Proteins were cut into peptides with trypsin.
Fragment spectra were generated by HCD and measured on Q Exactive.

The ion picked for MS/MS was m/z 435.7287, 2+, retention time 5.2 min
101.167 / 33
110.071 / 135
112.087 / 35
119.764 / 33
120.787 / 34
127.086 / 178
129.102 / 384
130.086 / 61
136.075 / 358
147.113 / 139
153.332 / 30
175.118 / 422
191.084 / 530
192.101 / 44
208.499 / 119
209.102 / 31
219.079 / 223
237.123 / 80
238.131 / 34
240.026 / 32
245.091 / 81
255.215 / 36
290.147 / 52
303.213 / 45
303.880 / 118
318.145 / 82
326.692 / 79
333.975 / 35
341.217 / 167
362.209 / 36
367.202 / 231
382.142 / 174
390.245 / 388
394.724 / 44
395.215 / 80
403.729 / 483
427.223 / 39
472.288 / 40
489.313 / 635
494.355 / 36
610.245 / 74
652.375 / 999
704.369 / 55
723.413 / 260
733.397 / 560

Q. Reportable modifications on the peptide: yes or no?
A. Yes. Reportable: oxidation on M1.

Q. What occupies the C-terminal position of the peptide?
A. Residue: arginine (R).

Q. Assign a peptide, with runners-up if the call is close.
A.
1) M[Oxidation]AYVSKR: 99%

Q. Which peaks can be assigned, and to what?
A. [(175.118, "y1"), (303.213, "y2"), (390.245, "y3"), (489.313, "y4"), (652.375, "y5"), (326.692, "y5++"), (723.413, "y6"), (362.209, "y6++"), (219.079, "b2"), (382.142, "b3"), (472.288, "y4-NH3"), (318.145, "b3-CH4SO"), (191.084, "a2"), (403.729, "precursor-CH4SO++"), (112.087, "R-NH3 immonium"), (136.075, "Y immonium")]

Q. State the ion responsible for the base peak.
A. m/z 652.375 corresponds to y5, i.e. the last 5 residues (YVSKR), charge 1+.

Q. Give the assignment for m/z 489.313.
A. m/z 489.313, ion y4, the last 4 residues (VSKR), charge 1+.

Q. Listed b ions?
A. b2 and b3.

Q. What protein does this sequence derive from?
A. Alpha-1-syntrophin (SNTA1, Q13424), residues 219 to 225.